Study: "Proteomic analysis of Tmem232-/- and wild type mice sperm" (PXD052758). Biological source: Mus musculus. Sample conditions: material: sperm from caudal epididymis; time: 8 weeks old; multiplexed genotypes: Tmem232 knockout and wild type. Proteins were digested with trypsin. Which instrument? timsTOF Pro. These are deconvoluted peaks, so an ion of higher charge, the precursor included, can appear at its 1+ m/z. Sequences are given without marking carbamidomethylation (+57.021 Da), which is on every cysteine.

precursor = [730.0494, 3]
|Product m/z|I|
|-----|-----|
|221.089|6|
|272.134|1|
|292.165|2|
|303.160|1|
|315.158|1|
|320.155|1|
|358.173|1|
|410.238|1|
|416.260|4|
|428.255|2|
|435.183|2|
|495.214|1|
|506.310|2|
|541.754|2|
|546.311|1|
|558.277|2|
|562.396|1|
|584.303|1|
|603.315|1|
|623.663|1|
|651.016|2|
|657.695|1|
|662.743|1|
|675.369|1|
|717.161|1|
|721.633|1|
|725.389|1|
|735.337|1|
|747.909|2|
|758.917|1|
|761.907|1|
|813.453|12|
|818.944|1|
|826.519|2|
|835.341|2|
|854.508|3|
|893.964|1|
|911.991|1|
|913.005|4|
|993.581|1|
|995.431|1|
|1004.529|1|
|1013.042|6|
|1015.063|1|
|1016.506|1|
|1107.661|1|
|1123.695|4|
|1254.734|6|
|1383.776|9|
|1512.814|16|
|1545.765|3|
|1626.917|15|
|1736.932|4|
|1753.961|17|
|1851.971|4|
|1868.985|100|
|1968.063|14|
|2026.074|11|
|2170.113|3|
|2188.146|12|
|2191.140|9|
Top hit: YGVN[+0.9840]QLEEMLRPLVEAGLR
P(correct): 0.98
PTMs: deamidation on N4 | Molecular formula: C96H158N26O30S | Matched intensity: 72% | Protein's organism: Mus musculus | Measured neutral mass: 2187.126 Da
Assignments:
m/z 1868.985: y16
m/z 1753.961: y15
m/z 1512.814: y13
m/z 1968.063: y17
m/z 813.453: y14 2+
m/z 2188.146: precursor
m/z 1383.776: y12
m/z 1254.734: y11
m/z 221.089: b2
m/z 1013.042: y18 2+
m/z 1123.695: y10
m/z 416.260: y4
m/z 1851.971: y16-NH3
m/z 1736.932: y15-NH3
m/z 854.508: y8
m/z 435.183: b4
m/z 747.909: y13-H2O 2+
m/z 292.165: a3
m/z 623.663: y16 3+
m/z 993.581: y9-NH3
m/z 1004.529: y18-NH3 2+